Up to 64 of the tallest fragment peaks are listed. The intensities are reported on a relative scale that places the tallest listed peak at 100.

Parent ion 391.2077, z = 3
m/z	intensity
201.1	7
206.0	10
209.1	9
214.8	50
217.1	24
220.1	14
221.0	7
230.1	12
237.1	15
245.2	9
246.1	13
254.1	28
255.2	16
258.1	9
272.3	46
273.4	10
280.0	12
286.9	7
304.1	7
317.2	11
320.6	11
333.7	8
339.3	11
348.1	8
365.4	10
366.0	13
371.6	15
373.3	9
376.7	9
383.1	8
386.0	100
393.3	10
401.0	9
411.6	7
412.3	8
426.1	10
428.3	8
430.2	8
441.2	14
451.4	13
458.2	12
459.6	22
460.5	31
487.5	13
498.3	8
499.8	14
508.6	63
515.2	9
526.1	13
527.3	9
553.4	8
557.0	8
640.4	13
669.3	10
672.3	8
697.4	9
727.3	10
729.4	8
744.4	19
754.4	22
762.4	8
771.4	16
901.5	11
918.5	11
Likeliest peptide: RPFGGGGDRPR
Reliability: confident, 99%
Mods: none
Molecular formula: C49H78N20O14
Monoisotopic mass: 1170.6006 Da
Error: +0.5 ppm
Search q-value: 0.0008
From protein: Small ribosomal subunit protein eS10y (RPS10B, Q9FFS8)
Protein positions: 101-111
Observed mass: 1170.601 Da
Cleavage: one end was not made by the enzyme
Order not fixed by the main ion series: G7-D8, P10-R11
Peak identities: 214.8 -> y3(2+); 237.1 -> b2-NH3; 254.1 -> b2 or y2-H2O; 258.1 -> b5(2+) or y8(3+); 272.3 -> y2; 286.9 -> b6(2+); 386.0 -> y8(2+); 428.3 -> y3; 441.2 -> b4-NH3; 458.2 -> b4; 498.3 -> b5-NH3; 508.6 -> y10(2+); 515.2 -> b5; 744.4 -> b8; 771.4 -> y8; 918.5 -> y9

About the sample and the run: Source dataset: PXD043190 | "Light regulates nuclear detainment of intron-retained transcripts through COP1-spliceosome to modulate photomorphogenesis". The sample was prepared from Arabidopsis thaliana. Experimental condition: genotype: DCS6 overexpression (YFP tag); treatment: immunoprecipitation bait DCS6 (YFP tag). Proteins were proteolysed with trypsin. The instrument was Orbitrap Fusion, and the fragmentation method was HCD. The fragment scans are low resolution (about ±0.5 m/z).